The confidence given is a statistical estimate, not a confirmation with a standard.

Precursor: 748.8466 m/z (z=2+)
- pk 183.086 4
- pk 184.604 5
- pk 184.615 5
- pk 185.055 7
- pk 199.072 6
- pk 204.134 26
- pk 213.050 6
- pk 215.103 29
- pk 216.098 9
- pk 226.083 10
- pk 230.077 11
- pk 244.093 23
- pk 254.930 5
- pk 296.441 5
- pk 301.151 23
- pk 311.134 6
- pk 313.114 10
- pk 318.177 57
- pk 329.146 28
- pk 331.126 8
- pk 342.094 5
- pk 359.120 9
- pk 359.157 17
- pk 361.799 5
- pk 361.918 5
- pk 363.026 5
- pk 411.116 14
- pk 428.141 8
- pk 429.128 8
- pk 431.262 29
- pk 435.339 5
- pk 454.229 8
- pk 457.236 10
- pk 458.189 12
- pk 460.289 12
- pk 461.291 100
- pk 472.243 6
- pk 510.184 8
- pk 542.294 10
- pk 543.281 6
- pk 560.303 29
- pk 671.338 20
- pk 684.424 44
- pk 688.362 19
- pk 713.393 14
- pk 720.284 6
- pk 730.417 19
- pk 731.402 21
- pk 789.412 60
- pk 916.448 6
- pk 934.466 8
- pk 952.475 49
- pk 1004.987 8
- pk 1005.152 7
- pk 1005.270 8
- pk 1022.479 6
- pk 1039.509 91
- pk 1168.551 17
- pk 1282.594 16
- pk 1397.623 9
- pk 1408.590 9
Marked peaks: 204.134: y2, 318.177: y3, 431.262: y4, 560.303: y5, 688.362: y6, 789.412: y7, 952.475: y8, 1039.509: y9, 1168.551: y10, 1282.594: y11, 1397.623: y12, 215.103: b2, 329.146: b3, 458.189: b4, 542.294: y5-H2O, 543.281: y5-NH3, 671.338: y6-NH3, 934.466: y8-H2O, 1022.479: y9-NH3, 311.134: b3-H2O, 301.151: a3, 216.098: internal NE-CO, 226.083: internal NE-H2O, 230.077: internal DN, 244.093: internal NE, 313.114: internal NES-H2O, 331.126: internal NES, 359.120: internal DNE, 359.157: internal TQE, 472.243: internal TQEI
Matches:
1) VDNESYTQEINGK | confident, 99%
PTMs: none
Formula: C62H97N17O26
Calculated monoisotopic mass: 1495.6791 Da
Precursor mass error: -0.3 ppm
Backbone bonds with an ion: 11 of 12
Source protein: Exocyst complex component SEC3 (SEC3, P33332)
Residues: 460-472
Organism: Saccharomyces cerevisiae

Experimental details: Organism(s): Saccharomyces cerevisiae. Strep-Tactin affinity pull-down eluates reduced (TCEP), alkylated (IAA), S-trap tryptic digestion, OASIS desalting; nano-LC C18 (50 cm) 90 min gradient, data-dependent HCD on Orbitrap Fusion Lumos. Recorded for this sample: material: affinity pull-down eluate. Enzyme used for proteolysis: trypsin. Acquisition was done on Orbitrap Fusion Lumos. Fragment m/z values are singly charged equivalents where a charge could be assigned, and as recorded otherwise.